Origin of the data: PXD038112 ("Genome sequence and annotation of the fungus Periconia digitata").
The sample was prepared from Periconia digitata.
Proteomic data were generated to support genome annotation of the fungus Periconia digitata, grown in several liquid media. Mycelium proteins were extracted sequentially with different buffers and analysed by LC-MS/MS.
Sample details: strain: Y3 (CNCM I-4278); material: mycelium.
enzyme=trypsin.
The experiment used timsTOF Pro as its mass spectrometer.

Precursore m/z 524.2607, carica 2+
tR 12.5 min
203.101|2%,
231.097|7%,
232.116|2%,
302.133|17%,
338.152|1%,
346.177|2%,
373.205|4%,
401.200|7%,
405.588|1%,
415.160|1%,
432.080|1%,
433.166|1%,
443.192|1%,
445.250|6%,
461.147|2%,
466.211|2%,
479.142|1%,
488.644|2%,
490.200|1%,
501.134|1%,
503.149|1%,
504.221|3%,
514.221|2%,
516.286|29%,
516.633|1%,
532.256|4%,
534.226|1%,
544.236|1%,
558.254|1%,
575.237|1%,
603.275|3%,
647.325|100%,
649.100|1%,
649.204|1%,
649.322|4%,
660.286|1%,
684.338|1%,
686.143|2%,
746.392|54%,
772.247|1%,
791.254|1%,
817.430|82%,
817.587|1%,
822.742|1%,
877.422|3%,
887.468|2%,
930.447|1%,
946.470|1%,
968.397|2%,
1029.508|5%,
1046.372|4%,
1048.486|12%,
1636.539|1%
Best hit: TEAVMAVNGR
Est. probability: 99%
Modifications: none
Precursor error: -10.5 ppm
Matched intensity: 81%
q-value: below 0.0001
Taxon: Periconia digitata
Peaks accounted for: y3 +NGR at 346.177 | y4 +V at 445.250 | y5 +A at 516.286 | y6 +M at 647.325 | y7 +V at 746.392 | y8 +A at 817.430 | y9 +E at 946.470 | b2 +TE at 231.097 | b3 +A at 302.133 | b4 +V at 401.200 | b6 +MA at 603.275 | b7-H2O at 684.338 | a2 at 203.101 | a4 at 373.205